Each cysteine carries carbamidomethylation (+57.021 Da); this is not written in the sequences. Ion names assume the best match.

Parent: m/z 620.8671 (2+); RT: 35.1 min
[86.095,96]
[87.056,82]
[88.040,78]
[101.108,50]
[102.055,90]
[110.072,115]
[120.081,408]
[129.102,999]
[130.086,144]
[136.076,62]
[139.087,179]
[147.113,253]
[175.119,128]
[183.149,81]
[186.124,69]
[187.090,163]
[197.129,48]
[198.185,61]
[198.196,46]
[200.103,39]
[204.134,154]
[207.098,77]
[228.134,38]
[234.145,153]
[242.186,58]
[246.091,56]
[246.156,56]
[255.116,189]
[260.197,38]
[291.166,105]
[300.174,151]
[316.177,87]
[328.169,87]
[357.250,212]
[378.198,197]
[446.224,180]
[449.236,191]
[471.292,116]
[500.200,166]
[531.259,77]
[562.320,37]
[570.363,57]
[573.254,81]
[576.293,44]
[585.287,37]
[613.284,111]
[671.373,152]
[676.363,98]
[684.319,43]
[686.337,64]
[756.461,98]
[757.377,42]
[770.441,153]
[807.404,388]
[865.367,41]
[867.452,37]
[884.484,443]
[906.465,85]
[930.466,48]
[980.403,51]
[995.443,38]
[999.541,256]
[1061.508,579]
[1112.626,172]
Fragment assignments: 147.11 -> y1 +K | 260.20 -> y2 +L | 357.25 -> y3 +P | 471.29 -> y4 +N | 570.36 -> y5 +V | 756.46 -> y7 +SV | 999.54 -> y9 +NE | 1112.63 -> y10 +L | 242.19 -> b2 +KL | 671.37 -> b6 | 770.44 -> b7 +V | 884.48 -> b8 +N | 129.10 -> y1-18 | 130.09 -> y1-17 | 867.45 -> b8-17 | 101.11 -> a1 | 86.10 -> immonium L/I | 87.06 -> immonium N | 102.06 -> immonium E
Likeliest peptide: KLNESVVNPLK
Probability correct: 99%
Bond coverage: 8 of 10 | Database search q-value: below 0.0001 | Measured neutral mass: 1239.720 Da | Residues the ladder does not order: N3-E4, S5-V6

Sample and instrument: Sample organism: Schistosoma mansoni. Sample details: material: esophageal fragment; time: adult, 45 days after mouse infection. The peptides result from digestion with trypsin.